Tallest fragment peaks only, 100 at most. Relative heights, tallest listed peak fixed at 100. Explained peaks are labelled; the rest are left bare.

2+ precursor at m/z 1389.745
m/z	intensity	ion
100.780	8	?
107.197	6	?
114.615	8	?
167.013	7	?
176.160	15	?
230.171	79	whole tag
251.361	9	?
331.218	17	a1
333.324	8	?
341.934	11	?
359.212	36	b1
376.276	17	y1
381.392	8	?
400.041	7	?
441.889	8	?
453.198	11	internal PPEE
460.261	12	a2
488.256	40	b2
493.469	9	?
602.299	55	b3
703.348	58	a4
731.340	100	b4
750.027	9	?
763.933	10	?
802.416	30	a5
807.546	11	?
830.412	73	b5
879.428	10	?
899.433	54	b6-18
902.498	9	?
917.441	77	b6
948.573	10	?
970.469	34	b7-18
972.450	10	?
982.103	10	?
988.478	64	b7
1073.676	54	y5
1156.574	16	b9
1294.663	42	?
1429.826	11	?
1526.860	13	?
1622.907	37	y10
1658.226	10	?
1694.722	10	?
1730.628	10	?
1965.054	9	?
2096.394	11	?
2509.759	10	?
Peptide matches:
- (+229.16)-EENEVSAPAPPPEEPNK(+229.16)EK(+229.16): 0.99
PTMs: a TMT 6/10/11-plex tag on the N-terminus, a TMT 6/10/11-plex tag on K17 and a TMT 6/10/11-plex tag on K19
Chemical formula: C113[13C]12H199N26[15N]3O41
Matched intensity: 74%
Backbone bonds with an ion: 10 of 18
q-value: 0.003
From protein: Myosin-binding protein C, slow-type (Mybpc1, Q6P6L5)
Protein positions: 8-26
Species: Mus musculus
Measured neutral mass: 2777.475 Da
Residues whose order the peaks leave open: P8-A9, P10-E14, P15-E18

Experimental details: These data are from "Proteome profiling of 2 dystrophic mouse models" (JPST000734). Sample organism: Mus musculus. Sample details: strain: C57BL/6 background; material: tibialis anterior muscle; health: mixed: healthy and Duchenne muscular dystrophy models; time: 16 weeks of age; multiplexed genotypes: wild type, mdx, mdx52 (3 mice each); fraction: IEF fraction 32. Digested with trypsin. Fragment spectra were generated by HCD and measured on Q Exactive.